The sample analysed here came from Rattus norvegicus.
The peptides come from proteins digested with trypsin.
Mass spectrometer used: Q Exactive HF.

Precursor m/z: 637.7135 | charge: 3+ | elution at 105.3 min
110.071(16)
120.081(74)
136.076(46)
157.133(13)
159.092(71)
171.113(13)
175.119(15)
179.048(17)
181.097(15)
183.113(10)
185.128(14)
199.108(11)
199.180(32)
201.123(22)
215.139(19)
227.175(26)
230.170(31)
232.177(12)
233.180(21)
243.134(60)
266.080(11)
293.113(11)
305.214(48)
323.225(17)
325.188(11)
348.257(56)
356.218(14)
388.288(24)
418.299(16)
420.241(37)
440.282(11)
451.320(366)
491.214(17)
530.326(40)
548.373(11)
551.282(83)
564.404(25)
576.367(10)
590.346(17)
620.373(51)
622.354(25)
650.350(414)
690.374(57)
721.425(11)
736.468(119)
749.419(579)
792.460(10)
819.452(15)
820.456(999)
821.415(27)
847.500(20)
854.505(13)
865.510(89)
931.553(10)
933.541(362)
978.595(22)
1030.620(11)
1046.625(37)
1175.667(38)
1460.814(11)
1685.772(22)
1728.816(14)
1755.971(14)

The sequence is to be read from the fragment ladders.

The precursor at m/z 637.7135 with charge 3+ has a neutral mass of 1910.119 Da.

y ladder, read from the C-terminal end, beginning with water plus a proton (19.018):
y1 451.320: +432.302 = K(+304.21)
y3 736.468: +285.148 = possibly E + R, or V + W
y4 865.510: +129.042 = E
y5 978.595: +113.085 = L/I
The gap from the last y ion to the whole peptide (MH+) is 932.53, which corresponds to an unread stretch

b series from the N-terminal end, starting value H+ (1.007):
b1 420.241: +419.234 = D with the terminal +304.21
b2 551.282: +131.041 = M
b3 650.350: +99.068 = V
b4 749.419: +99.069 = V
b5 820.456: +71.037 = A
b6 933.541: +113.085 = L/I
b7 1046.625: +113.084 = L/I
b8 1175.667: +129.042 = E
b10 1460.814: +285.147 = possibly E + R, or V + W
From the last b ion to the whole peptide (MH+ - H2O): 432.30 = K(+304.21)

That gives [TMTpro]-DMVVALLE[gap 285.147]K[TMTpro]; these steps do not settle the rest. Mass does not tell L from I, so L stands for either.

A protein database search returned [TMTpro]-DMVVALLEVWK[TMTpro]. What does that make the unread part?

- VW: calculated 285.148, observed 285.147
The whole peptide comes to 1910.120 Da, against 1910.119 measured.

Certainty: secure, 99%
Assigned peaks: 451.320 (y1), 736.468 (y3), 865.510 (y4), 978.595 (y5), 420.241 (b1), 551.282 (b2), 650.350 (b3), 749.419 (b4), 820.456 (b5), 933.541 (b6), 1046.625 (b7), 1175.667 (b8), 1460.814 (b10), 620.373 (y2-NH3), 847.500 (y4-H2O), 622.354 (a3), 721.425 (a4), 792.460 (a5), 157.133 (internal AL-CO), 171.113 (internal VA), 185.128 (internal AL), 199.180 (internal LL-CO), 215.139 (internal LE-CO), 227.175 (internal LL), 243.134 (internal LE), 356.218 (internal LLE), 159.092 (Imm-W), 305.214 (cleaved tag)